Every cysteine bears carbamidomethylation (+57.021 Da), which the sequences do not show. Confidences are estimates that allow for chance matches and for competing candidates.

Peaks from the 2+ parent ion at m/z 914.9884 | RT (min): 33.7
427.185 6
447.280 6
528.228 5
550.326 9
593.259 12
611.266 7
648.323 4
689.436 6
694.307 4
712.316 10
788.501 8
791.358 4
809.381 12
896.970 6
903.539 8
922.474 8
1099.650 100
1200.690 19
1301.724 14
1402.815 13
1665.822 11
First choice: [-17.0265]-QSVETTTPVDVVSSLKR, very likely, 90%
Modified residues: cyclisation to pyroglutamate on the N-terminus
Mass error: +2.4 ppm
Explained intensity: 80%
Bonds covered: 7 of 16
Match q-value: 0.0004
Peak labels:
| m/z | ion |
|---|---|
| 689.436 | y6 |
| 788.501 | y7 |
| 903.539 | y8 |
| 1099.650 | y10 |
| 550.326 | y10++ |
| 1200.690 | y11 |
| 1301.724 | y12 |
| 1402.815 | y13 |
| 427.185 | b4 |
| 528.228 | b5 |
| 611.266 | b6-H2O |
| 712.316 | b7-H2O |
| 809.381 | b8-H2O |

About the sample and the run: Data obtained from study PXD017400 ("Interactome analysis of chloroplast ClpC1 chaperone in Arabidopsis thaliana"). The origin of the sample is Arabidopsis thaliana. Sample details: material: rosette leaf, StrepTactin affinity eluate. The proteins underwent trypsin digestion. The mass spectrometer used for acquisition was Q Exactive.